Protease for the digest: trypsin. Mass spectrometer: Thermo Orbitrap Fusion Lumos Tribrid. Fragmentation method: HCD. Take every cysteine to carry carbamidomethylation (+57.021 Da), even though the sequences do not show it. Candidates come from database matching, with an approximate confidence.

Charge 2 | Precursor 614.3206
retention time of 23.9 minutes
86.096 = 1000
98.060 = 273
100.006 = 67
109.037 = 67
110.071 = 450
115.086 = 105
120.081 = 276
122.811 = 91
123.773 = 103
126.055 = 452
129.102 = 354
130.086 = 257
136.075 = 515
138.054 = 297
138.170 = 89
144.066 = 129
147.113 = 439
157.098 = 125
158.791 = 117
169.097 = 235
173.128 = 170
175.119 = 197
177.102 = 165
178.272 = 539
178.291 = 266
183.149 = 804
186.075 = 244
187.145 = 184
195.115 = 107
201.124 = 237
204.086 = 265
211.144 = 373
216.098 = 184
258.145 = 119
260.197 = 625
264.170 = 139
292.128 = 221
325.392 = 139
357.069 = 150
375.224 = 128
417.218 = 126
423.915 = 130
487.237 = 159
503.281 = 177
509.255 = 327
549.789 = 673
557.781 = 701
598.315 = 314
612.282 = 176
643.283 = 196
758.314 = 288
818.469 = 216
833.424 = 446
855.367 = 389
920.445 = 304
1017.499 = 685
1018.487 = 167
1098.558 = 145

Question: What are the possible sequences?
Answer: LPPSGSWQDLK
Certainty: 99%

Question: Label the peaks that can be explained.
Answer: immonium L/I = 86.10; y1-H2O = 129.10; y1-NH3 = 130.09; y1 = 147.11; a2 = 183.15; b2 = 211.14; y2 = 260.20; y3 = 375.22; y4 = 503.28; y9(2+) = 509.26; y10(2+) = 557.78; int PPSGSW = 612.28; int PSGSWQ = 643.28; y7 = 833.42; y8 = 920.45; y9 = 1017.50

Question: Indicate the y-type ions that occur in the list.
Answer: y1, y2, y3, y4, y7, y8, y9 and y10.

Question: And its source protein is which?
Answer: Serine/arginine-rich splicing factor 1 (SRSF1, Q07955), residues 128 to 138; the same sequence is also encoded elsewhere (other genes: 1).

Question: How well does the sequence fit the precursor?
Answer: Calculated m/z 614.3220 implies an error of -2.4 ppm.